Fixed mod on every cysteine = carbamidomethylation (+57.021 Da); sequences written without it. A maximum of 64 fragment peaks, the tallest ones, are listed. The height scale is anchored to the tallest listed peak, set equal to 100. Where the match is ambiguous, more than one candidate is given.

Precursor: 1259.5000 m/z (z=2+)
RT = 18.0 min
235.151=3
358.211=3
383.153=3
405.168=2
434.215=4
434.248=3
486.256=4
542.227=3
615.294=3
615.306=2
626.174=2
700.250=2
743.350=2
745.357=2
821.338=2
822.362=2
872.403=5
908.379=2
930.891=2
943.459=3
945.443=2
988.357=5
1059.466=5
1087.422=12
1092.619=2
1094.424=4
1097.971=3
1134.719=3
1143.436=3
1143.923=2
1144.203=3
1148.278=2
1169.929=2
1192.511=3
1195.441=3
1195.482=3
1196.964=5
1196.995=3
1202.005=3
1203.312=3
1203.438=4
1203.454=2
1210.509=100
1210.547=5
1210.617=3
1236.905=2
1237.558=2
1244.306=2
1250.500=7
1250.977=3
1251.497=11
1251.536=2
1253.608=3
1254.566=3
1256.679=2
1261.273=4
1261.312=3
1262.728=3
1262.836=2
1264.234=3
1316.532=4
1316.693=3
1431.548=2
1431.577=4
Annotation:
1210.509  prec-H3PO4^2
1087.422  y9
1250.500  prec-H2O^2
988.357  y8
872.403  b7
1431.577  b12
1316.532  b11
486.256  b4
615.294  b5
1250.977  prec-NH3^2
1195.441  y20^2
743.350  b6
821.338  y7
Candidate sequences:
* KVEEEQEADEEDVS[Phospho]EEEAESK, 70%
* KVEEEQEADEEDVSEEEAES[Phospho]K, 15%
Same sequence; the site is what is uncertain.
Protein match: Thioredoxin-related transmembrane protein 1 (TMX1, Q9H3N1)
Residues: 234-254
Protein's organism: Homo sapiens
Precursor neutral mass: 2516.985 Da

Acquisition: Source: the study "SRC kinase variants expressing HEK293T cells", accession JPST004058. The origin of the sample is Homo sapiens. Recorded for this sample: strain: HEK293T; material: cell lysate; extract: TiO2 phosphopeptide enrichment. The proteins had been digested by trypsin.